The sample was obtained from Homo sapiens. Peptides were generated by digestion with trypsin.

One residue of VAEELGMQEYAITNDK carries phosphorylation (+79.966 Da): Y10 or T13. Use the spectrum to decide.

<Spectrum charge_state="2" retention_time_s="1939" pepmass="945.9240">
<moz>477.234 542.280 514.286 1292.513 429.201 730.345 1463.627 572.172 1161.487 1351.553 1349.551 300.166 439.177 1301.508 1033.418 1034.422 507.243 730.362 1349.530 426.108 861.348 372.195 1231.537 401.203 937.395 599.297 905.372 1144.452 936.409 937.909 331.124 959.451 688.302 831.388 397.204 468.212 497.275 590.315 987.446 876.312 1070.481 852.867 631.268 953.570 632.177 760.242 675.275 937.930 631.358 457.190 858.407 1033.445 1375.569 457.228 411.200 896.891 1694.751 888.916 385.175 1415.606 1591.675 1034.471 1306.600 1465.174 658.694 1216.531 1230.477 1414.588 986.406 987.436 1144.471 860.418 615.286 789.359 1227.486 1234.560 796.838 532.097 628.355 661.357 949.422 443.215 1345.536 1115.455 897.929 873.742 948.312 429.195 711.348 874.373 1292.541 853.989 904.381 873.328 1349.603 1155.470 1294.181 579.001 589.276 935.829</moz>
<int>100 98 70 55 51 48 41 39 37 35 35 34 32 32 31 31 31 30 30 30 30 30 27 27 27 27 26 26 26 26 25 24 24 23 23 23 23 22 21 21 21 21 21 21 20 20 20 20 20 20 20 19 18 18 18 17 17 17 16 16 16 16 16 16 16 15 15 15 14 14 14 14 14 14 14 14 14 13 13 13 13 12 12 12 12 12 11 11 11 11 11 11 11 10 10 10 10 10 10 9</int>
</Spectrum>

Y10 accounts for y4 at 477.234, y5 at 590.315 and b11 at 1301.508, which T13 cannot do. Y10 bears the modification, and the peptide is VAEELGMQEY[Phospho]AITNDK.

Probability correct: 0.90
Annotated peaks:
m/z 331.124: TND internal
m/z 401.203: a4
m/z 429.195: b4
m/z 443.215: AEEL internal
m/z 477.234: y4
m/z 514.286: a5
m/z 542.280: b5
m/z 572.172: QEY[Phospho]A internal
m/z 590.315: y5
m/z 599.297: b6
m/z 632.177: MQEY[Phospho] internal
m/z 661.357: y6
m/z 675.275: y11++
m/z 730.345: b7
m/z 858.407: b8
m/z 904.381: y7
m/z 937.395: prec-NH3++
m/z 959.451: a9
m/z 987.446: b9
m/z 1033.418: y8
m/z 1034.422: y8 isotope
m/z 1144.452: y9-NH3
m/z 1161.487: y9
m/z 1230.477: b10
m/z 1292.513: y10
m/z 1301.508: b11
m/z 1349.551: y11
m/z 1414.588: b12
m/z 1591.675: y13